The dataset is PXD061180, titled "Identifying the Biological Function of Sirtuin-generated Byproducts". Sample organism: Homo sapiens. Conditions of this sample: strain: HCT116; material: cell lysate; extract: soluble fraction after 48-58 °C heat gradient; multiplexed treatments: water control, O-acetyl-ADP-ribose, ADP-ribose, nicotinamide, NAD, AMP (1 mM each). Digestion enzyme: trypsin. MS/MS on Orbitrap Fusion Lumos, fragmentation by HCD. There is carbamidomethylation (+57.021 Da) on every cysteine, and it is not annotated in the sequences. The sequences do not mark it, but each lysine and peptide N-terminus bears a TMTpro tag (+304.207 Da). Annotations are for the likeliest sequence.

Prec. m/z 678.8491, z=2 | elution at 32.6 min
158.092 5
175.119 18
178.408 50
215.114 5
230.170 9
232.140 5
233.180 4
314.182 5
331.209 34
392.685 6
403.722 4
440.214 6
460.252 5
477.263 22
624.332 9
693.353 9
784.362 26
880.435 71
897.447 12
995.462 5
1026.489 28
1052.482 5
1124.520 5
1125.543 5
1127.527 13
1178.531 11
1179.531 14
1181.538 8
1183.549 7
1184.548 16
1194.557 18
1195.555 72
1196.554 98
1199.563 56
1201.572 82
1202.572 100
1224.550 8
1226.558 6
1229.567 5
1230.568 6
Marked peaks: 175.119: y1 +R, 232.140: y2 +G, 331.209: y3 +V, 460.252: y4 +Q(+0.98), 880.435: y7 +FCI, 995.462: y8 +D, 477.263: b2 +GD, 624.332: b3 +F, 784.362: b4 +C, 897.447: b5 +I, 1026.489: b6 +Q(+0.98), 158.092: y1-NH3, 215.114: y2-NH3, 314.182: y3-NH3
Rank 1: GDFCIQ(+0.98)VGR
Confidence: 0.99
Lower-ranked matches: none
Chemical formula: C52[13C]7H94N14[15N]2O18S
Monoisotopic mass: 1355.6828 Da
Share of listed intensity explained: 29%
Bonds covered: 8 of 8
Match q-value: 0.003
Order taken from the database: none